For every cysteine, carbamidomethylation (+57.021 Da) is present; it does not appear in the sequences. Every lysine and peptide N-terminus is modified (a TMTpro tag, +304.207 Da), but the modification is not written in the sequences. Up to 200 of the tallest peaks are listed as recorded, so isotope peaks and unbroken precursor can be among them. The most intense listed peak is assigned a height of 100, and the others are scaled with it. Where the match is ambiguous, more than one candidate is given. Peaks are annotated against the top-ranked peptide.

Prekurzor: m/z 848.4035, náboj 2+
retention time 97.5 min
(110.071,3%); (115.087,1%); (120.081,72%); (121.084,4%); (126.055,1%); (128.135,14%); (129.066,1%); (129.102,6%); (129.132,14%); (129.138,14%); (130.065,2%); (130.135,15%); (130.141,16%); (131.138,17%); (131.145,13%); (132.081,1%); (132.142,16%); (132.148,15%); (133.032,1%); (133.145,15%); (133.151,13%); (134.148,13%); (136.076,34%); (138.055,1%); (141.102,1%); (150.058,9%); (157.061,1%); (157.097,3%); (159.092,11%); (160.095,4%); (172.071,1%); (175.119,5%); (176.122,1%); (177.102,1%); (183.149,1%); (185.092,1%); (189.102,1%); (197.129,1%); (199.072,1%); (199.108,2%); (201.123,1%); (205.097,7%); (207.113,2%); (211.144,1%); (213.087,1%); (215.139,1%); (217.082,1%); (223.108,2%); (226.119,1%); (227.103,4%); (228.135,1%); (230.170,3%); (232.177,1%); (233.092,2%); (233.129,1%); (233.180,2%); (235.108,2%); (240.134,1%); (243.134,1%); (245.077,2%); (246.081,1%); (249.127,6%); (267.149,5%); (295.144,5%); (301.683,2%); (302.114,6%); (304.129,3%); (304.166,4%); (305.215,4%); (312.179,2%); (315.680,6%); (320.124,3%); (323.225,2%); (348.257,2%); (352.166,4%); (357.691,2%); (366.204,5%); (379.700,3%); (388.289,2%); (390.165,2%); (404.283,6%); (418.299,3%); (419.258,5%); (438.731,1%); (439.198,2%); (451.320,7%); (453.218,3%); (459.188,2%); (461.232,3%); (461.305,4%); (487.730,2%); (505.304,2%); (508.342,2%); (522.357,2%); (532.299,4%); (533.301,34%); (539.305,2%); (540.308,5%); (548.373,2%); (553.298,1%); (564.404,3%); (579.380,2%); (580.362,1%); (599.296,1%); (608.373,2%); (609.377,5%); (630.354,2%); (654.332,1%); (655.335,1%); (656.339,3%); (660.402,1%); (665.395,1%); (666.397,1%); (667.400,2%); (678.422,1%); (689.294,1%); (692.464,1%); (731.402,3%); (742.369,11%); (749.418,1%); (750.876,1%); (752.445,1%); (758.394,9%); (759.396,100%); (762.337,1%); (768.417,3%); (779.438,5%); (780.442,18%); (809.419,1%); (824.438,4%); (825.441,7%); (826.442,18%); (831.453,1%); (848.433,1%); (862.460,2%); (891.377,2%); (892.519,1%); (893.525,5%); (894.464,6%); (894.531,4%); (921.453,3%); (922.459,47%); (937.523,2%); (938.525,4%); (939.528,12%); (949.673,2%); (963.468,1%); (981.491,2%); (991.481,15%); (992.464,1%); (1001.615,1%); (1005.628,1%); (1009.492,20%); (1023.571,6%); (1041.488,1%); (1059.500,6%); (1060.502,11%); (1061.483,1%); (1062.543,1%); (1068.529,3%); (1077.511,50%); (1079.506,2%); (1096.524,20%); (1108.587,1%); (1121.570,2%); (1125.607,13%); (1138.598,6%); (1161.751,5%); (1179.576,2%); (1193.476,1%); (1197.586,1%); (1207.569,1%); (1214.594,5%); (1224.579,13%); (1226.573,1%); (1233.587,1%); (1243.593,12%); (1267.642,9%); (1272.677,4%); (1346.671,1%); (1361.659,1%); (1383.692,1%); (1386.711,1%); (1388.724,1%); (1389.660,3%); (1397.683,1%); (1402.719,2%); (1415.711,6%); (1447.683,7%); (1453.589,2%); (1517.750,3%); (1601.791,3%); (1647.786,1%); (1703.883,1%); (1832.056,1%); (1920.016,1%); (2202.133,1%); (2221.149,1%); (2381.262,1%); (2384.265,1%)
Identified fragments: 120.081 -> imm F, 121.084 -> imm F 13C, 128.135 -> reporter ion, 129.102 -> int. GV-CO, 129.132 -> reporter ion, 129.138 -> reporter ion, 130.135 -> reporter ion, 130.141 -> reporter ion, 131.138 -> reporter ion, 131.145 -> reporter ion, 132.142 -> reporter ion, 132.148 -> reporter ion, 133.145 -> reporter ion, 133.151 -> reporter ion, 134.148 -> reporter ion, 136.076 -> imm Y, 150.058 -> y1, 157.097 -> int. GV, 177.102 -> int. FG-CO, 199.108 -> int. PE-CO, 205.097 -> int. FG, 207.113 -> int. SF-CO, 227.103 -> int. PE, 235.108 -> int. SF, 249.127 -> y2, 267.149 -> int. FF-CO, 295.144 -> int. FF, 304.166 -> int. FGV, 305.215 -> intact tag, 352.166 -> int. FFG, 390.165 -> int. PEY, 419.258 -> b1, 439.198 -> int. SFFG, 453.218 -> y4, 505.304 -> a2, 533.301 -> b2, 630.354 -> b3, 731.402 -> a4, 742.369 -> b4-NH3, 759.396 -> b4, 894.464 -> a5, 922.459 -> b5, 981.491 -> a6, 991.481 -> b6-H2O, 992.464 -> b6-NH3, 1009.492 -> b6, 1068.529 -> a7, 1079.506 -> b7-NH3, 1096.524 -> b7, 1226.573 -> b8-NH3, 1243.593 -> b8, 1447.683 -> b10
Proposed peptide: NNPEYSSFFGVM 99%
PTMs: only the fixed ones
Protein: V-type proton ATPase 16 kDa proteolipid subunit c (Atp6v0c, P63081)
Position in protein: 6-17
Precursor neutral mass: 1694.792 Da
Termini: one end was not made by the enzyme
Residues whose order the peaks leave open: F9-G10

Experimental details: The sample analysed here came from Rattus norvegicus. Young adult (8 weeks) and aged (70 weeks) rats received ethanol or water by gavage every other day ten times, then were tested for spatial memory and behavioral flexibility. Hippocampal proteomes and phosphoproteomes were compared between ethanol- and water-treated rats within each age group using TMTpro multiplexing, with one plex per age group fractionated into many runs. Conditions of this sample: material: hippocampus; time: aged (70 weeks old at start); tmt mix: ethanol gavage and water gavage rats; fraction: 3. Digestion was done with trypsin. Instrument for these spectra: Q Exactive HF.